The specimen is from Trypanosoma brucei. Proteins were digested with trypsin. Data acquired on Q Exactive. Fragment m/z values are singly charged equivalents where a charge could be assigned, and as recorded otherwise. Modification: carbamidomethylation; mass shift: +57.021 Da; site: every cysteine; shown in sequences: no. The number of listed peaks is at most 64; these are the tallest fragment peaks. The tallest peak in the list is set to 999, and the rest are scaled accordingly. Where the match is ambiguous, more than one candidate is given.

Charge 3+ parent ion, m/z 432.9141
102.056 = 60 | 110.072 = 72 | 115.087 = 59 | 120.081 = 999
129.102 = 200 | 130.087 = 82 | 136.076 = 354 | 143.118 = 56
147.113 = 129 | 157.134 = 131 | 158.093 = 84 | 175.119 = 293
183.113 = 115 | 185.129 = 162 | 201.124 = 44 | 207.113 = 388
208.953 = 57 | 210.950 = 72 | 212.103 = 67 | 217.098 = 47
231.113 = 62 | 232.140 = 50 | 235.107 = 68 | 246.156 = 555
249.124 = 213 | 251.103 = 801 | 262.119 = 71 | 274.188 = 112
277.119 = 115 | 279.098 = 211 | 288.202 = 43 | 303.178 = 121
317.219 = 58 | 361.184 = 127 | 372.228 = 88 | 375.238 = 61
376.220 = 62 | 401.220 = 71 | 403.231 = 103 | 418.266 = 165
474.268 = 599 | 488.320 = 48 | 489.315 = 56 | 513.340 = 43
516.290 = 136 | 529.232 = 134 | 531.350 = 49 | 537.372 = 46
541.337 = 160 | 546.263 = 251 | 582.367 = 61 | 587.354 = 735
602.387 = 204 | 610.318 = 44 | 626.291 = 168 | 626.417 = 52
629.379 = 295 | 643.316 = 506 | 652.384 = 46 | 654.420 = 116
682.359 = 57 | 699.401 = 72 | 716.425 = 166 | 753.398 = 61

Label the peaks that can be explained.
immonium E	102.056
y1-NH3	158.093
y1	175.119
y2	232.140
y3	303.178
a5	513.340
y5-NH3	529.232
b5	541.337
y5	546.263
y6-NH3	626.291
y6	643.316
b6	654.420

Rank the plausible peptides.
KIEIGLPNEAGR [very strong, 99%]